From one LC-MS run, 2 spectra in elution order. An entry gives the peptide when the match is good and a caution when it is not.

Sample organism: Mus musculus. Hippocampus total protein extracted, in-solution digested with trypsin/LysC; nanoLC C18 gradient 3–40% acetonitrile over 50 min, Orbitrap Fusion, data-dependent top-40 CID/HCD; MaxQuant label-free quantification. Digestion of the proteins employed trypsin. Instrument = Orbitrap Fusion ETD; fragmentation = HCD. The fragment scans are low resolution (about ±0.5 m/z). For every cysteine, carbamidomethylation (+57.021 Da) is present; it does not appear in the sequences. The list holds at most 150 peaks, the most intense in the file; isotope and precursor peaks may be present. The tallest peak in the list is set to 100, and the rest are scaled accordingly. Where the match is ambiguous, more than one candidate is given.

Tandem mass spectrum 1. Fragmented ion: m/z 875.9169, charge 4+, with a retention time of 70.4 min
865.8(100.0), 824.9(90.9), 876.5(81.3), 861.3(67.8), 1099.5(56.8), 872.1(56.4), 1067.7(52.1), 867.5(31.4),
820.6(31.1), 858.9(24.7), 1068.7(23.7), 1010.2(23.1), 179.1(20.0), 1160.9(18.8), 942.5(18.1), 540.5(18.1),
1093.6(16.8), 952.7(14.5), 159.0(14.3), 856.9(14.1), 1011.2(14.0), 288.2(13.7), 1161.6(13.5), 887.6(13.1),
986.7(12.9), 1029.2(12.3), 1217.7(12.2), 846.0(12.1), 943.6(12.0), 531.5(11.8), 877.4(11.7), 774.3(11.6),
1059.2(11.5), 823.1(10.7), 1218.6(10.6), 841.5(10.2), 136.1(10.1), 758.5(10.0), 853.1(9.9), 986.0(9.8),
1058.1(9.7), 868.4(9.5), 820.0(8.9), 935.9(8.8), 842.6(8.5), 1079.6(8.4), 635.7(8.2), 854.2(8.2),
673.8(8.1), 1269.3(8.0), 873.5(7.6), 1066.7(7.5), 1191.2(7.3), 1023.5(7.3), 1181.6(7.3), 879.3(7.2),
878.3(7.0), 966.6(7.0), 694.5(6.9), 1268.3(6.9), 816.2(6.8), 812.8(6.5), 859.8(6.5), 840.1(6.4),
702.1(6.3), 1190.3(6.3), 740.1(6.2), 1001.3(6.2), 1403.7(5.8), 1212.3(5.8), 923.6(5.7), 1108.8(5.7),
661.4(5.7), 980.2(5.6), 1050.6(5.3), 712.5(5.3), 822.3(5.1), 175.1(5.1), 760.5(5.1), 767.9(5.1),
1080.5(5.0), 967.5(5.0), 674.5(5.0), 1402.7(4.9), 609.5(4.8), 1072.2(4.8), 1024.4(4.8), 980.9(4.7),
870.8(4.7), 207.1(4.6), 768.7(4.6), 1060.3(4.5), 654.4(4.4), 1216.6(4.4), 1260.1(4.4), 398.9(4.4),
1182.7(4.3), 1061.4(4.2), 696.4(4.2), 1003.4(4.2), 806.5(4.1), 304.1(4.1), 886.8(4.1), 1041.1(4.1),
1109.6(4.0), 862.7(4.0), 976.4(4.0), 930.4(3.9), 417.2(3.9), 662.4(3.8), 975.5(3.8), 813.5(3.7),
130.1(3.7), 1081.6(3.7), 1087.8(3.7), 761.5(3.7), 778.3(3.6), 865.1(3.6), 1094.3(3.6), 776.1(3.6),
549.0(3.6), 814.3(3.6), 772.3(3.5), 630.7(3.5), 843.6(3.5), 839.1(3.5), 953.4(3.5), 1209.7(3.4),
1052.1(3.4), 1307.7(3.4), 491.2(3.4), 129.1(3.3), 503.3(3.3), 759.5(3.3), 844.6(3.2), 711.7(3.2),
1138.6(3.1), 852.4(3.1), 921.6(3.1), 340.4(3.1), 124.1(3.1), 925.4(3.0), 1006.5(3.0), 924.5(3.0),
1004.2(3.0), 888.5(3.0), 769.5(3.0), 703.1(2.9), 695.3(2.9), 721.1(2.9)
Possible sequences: no reliable match

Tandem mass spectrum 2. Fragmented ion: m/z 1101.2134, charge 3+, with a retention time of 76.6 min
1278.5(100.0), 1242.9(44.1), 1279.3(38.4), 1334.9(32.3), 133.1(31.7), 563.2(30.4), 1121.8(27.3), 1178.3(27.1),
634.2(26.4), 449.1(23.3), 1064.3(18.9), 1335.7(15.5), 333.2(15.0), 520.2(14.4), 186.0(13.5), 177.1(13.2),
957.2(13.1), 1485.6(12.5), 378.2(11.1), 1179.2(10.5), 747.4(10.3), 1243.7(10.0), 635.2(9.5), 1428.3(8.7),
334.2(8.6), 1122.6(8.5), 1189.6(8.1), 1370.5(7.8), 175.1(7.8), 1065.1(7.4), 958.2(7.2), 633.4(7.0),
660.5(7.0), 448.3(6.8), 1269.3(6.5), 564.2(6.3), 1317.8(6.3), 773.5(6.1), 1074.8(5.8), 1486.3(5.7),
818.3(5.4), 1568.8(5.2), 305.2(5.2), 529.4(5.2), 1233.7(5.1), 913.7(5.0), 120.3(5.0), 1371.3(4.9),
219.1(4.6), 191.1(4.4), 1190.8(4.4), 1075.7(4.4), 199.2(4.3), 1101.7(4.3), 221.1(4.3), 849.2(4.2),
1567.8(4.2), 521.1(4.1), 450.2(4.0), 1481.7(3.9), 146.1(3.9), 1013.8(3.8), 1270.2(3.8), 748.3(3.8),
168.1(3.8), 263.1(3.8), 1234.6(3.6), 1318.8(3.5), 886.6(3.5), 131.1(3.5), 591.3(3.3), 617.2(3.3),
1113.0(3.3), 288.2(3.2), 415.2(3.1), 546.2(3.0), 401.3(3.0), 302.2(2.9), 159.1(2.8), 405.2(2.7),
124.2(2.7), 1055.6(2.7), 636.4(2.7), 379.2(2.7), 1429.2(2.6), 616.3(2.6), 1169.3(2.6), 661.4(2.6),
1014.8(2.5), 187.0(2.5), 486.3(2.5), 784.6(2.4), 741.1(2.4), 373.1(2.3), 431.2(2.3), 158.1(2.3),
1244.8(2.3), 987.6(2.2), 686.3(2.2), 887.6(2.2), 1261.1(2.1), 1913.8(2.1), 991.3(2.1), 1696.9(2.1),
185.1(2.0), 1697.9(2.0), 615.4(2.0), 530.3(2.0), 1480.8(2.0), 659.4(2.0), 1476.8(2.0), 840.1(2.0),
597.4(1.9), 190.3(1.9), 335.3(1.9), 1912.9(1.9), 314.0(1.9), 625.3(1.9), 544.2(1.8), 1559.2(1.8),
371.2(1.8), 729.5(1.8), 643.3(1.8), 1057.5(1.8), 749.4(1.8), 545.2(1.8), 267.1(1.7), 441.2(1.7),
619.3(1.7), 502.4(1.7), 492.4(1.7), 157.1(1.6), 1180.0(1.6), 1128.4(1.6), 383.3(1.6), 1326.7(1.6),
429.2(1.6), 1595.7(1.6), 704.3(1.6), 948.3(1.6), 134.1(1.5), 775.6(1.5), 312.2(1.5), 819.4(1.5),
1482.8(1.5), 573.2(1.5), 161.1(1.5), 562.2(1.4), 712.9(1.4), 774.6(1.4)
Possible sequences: {"(+43.01)-AAFDDAIAELDTLSEESYKDSTLIMQLLR": "probable, 85%"}
Identified fragments: 168.1 is b2-H2O, 175.1 is y1, 186.0 is b2, 288.2 is y2, 305.2 is a3, 333.2 is b3, 401.3 is y3, 448.3 is b4, 529.4 is y4, 530.3 is y4 isotope, 563.2 is b5, 564.2 is b5 isotope, 616.3 is b6-H2O, 634.2 is b6, 635.2 is b6 isotope, 660.5 is y5, 661.4 is y5 isotope, 747.4 is b7, 748.3 is b7 isotope, 773.5 is y6, 774.6 is y6 isotope, 818.3 is b8, 819.4 is b8 isotope, 849.2 is y14++, 886.6 is y7, 887.6 is y7 isotope, 913.7 is y15++, 957.2 is y16++, 987.6 is y8, 1064.3 is y18++, 1074.8 is y9, 1075.7 is y9 isotope, 1121.8 is y19++, 1178.3 is y20++, 1189.6 is y10, 1190.8 is y10 isotope, 1242.9 is y21++, 1278.5 is y22++, 1317.8 is y11, 1318.8 is y11 isotope, 1334.9 is y23++, 1485.6 is y26++, 1567.8 is y13, 1696.9 is y14, 1697.9 is y14 isotope, 1912.9 is y16, 1913.8 is y16 isotope